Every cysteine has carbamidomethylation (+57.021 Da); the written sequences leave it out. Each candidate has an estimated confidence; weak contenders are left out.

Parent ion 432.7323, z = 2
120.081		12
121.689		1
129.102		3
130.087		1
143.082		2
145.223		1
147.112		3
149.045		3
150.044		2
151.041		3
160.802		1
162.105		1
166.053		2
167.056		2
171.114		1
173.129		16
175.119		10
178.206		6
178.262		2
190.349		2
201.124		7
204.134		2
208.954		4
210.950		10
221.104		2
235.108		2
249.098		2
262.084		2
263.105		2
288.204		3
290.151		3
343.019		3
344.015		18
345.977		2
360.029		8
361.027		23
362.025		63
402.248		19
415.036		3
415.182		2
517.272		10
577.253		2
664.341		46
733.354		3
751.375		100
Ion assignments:
120.081 imm. F
173.129 a2
175.119 y1
201.124 b2
235.108 internal SF
263.105 internal FD
288.204 y2
402.248 y3
517.272 y4
664.341 y5
733.354 y6-H2O
751.375 y6
Likeliest peptide: ISFDNIR
Certainty: 99%
Competing matches: none
Modifications: none | Monoisotopic mass: 863.4501 Da | Mass error: -0.1 ppm | Explained intensity: 55% | Measured neutral mass: 863.450 Da | Order not fixed by the main ion series: none

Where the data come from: Species listed for the study: Spodoptera frugiperda and Trichoplusia ni. Sample conditions: strain: High Five; material: cells; extract: tryptic peptides, high pH reversed-phase prefractionated; method: MaxQuant Andromeda peak list, HCD FTMS. The peptides come from proteins digested with trypsin. Charge deconvolution was applied to those fragments whose charge was readable.